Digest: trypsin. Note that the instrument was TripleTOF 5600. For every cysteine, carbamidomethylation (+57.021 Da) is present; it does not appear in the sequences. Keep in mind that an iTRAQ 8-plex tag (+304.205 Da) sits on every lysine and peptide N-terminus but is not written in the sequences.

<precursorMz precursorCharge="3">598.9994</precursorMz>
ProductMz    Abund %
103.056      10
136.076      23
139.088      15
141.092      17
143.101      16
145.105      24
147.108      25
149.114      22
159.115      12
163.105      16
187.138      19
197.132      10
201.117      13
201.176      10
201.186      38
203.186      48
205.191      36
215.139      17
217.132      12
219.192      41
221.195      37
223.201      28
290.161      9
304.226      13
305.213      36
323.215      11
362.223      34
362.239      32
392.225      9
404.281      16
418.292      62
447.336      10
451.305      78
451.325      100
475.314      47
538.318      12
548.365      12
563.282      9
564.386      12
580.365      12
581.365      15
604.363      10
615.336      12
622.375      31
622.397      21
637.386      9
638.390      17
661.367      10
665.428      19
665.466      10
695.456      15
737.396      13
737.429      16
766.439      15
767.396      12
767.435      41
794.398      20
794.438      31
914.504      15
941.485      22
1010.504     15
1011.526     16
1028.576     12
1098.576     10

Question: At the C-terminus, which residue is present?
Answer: Lysine, i.e. K.

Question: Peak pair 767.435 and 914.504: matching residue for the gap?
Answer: The distance between the peaks is 147.069, which fits the residue mass of phenylalanine (F), 147.068.

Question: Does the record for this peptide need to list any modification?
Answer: No reportable modification.

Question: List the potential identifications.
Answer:
- LYGEFADPFK (very high, 99%)

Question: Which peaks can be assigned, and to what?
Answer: {"y(1)": 451.325, "y(3)": 695.456, "y(6)": 1028.576, "b(2)": 581.365, "b(3)": 638.390, "b(4)": 767.435, "b(5)": 914.504, "immonium Y": 136.076}